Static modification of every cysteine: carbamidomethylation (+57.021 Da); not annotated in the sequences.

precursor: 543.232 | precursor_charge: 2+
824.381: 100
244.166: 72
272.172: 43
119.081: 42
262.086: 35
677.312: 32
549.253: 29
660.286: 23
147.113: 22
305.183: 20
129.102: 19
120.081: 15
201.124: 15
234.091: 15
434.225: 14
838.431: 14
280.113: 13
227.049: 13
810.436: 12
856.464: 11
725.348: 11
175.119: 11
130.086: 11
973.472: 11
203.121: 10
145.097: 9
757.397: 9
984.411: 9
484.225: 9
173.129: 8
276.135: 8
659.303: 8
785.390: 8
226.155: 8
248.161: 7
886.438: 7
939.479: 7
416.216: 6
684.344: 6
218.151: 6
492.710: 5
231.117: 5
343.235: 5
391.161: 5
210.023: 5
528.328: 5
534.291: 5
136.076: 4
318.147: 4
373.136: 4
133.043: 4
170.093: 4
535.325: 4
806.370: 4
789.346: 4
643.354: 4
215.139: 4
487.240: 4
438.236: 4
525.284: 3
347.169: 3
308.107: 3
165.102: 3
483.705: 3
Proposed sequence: TCFQDESAK 99%
Modified residues: only the fixed ones | Chemical formula: C44H68N12O18S | Calculated mass: 1084.4495 Da | Matched intensity: 52% | Bond coverage: 8 of 8 | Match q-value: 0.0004 | Taxon: Mus musculus | Termini: one end was not made by the enzyme | Stretches of unproven order: none
Fragment ions: 120.081 is immonium F, 129.102 is y1-H2O, 130.086 is y1-NH3, 133.043 is immonium C(cam), 147.113 is y1, 201.124 is y2-NH3, 218.151 is y2, 234.091 is a2, 262.086 is b2, 276.135 is int(FQ), 280.113 is int(CF-CO), 305.183 is y3, 308.107 is int(CF), 373.136 is int(QDE), 391.161 is int(FQD), 416.216 is y4-H2O, 434.225 is y4, 483.705 is y8-H2O^2, 492.710 is y8^2, 549.253 is y5, 659.303 is y6-H2O, 660.286 is y6-NH3, 677.312 is y6, 806.370 is y7-H2O, 824.381 is y7, 984.411 is y8

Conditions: Organism of origin: Mus musculus. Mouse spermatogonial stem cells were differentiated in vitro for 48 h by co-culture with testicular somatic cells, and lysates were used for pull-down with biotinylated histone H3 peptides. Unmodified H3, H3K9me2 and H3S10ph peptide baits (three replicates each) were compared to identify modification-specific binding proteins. Experimental condition: strain: EGFP-SSC cell line; material: spermatogonial stem cell lysate; time: 48 h differentiation co-culture; extract: biotin-streptavidin peptide pull-down, on-bead digest. The proteins were cleaved with trypsin. Instrument = Orbitrap Fusion Lumos. Note that fragments of known charge are reported as if singly charged.